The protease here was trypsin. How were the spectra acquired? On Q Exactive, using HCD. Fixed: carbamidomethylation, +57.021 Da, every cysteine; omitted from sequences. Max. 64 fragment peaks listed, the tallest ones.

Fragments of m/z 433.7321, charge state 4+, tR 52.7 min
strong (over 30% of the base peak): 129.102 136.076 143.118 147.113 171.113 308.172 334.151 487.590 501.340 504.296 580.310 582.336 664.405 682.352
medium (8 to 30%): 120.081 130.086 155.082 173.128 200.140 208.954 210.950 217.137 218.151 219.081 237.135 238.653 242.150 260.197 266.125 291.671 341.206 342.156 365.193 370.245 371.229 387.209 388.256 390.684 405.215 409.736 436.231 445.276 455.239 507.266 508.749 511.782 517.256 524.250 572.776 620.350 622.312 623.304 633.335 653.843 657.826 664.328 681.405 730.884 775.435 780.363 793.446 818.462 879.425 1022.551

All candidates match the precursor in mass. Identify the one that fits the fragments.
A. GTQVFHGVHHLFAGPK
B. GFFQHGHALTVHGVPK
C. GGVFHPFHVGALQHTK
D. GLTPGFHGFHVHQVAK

Answer: D
Matched b and y ion counts: 2 for A, 1 for B, 2 for C and 20 for D.

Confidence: very strong, 99%
Peak annotations:
143.118: a2
487.590: y13³⁺
171.113: b2
682.352: y12²⁺
582.336: y5
580.310: y10²⁺
129.102: y1-H2O
147.113: y1
130.086: y1-NH3
218.151: y2
681.405: y6
291.671: y5²⁺
120.081: imm. F
455.239: y12³⁺
342.156: int GFH
730.884: y13²⁺
445.276: y4
1022.551: y9
511.782: y9²⁺
409.736: y7²⁺
517.256: b10-H2O²⁺
653.843: y11²⁺
341.206: y6²⁺
436.231: y11³⁺
818.462: y7
200.140: y2-H2O
365.193: int VHQ
387.209: y10³⁺
155.082: int PG
266.125: int HQ
Another precursor seems to contribute: VHAPVEYLQIK (3+, m/z 432.92): b2 237.135, y2 260.197, b3 308.172, y3 388.256, y4 501.340, b5 504.296, b6 633.335, y5 664.405, y6 793.446